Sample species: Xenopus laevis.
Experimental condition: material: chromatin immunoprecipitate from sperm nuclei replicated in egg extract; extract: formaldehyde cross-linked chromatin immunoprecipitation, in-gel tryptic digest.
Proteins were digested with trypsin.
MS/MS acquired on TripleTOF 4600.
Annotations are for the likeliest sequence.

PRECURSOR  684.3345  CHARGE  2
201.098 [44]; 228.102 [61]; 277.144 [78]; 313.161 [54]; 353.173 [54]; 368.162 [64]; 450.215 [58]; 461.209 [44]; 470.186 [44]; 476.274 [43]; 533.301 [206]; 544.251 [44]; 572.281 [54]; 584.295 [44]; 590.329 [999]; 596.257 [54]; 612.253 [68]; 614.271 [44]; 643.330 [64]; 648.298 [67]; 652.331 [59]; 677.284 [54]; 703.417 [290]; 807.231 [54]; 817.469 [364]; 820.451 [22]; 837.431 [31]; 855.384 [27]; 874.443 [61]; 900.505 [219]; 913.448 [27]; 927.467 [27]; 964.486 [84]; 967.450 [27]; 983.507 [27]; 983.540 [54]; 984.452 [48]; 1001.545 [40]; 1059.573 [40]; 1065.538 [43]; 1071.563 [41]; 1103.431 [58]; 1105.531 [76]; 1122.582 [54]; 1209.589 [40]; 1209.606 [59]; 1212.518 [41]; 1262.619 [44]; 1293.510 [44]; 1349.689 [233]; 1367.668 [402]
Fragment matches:
476.274	y4
533.301	y5
590.329	y6
703.417	y7
964.486	y9
1065.538	y10
1209.589	y12
1105.531	y11-NH3
228.102	b3-H2O
652.331	prec-CH4SO(2+)
Best match: TGSGTM(+15.99)NLGGSLTR
Match confidence: 99%
Modifications: oxidation on M6; Theoretical neutral mass: 1366.6511 Da; Explained intensity: 39%; Cleavages seen: 7 of 13; Order not shown by the fragments: T1-G2, S3-G4, M6-N7, S11-R14